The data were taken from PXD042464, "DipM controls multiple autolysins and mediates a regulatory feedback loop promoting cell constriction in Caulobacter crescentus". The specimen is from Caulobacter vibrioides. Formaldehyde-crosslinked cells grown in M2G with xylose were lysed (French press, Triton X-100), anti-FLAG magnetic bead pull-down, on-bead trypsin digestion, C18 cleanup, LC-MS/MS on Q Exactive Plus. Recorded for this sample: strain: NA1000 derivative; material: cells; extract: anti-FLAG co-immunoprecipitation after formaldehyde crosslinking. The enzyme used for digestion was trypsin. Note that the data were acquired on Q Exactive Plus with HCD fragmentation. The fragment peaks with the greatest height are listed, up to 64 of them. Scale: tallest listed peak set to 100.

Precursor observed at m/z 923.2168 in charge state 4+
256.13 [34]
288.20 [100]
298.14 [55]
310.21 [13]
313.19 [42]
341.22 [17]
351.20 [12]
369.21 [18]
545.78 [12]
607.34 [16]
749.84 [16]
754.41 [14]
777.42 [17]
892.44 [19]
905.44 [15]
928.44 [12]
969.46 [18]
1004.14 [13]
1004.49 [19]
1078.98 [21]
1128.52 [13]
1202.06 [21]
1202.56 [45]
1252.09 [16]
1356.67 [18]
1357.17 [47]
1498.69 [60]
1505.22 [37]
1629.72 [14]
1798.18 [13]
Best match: IAQPASLPEAPLVFVGYGLHMPEAGHDDFAGVDLR (high)
PTMs: none; Formula: C168H253N43O49S; Calculated monoisotopic mass: 3688.8348 Da; Error: +0.9 ppm; Explained intensity: 81%; Protein match: M28-family zinc peptidase (CCNA_02662, A0A0H3CB63); Residues: 122-156; Observed mass: 3688.838 Da; Order taken from the database: I1-Q3, P4-L7, P8-E9, P11-V13, G16-H20, P22-D27, F29-D33, L34-R35
Peak assignments: y2 288.20; y7 777.42; y8 892.44; y14 1498.69; y14^2 749.84; y15 1629.72; y20^2 1078.98; y21^2 1128.52; y22^2 1202.06; y25^2 1356.67; y26^3 928.44; y28^2 1505.22; b3 313.19; int PAS 256.13; int PEA 298.14; int PLV 310.21; int PASL 369.21; int PEAPLV 607.34; y22^2+i 1202.56; y25^2+i 1357.17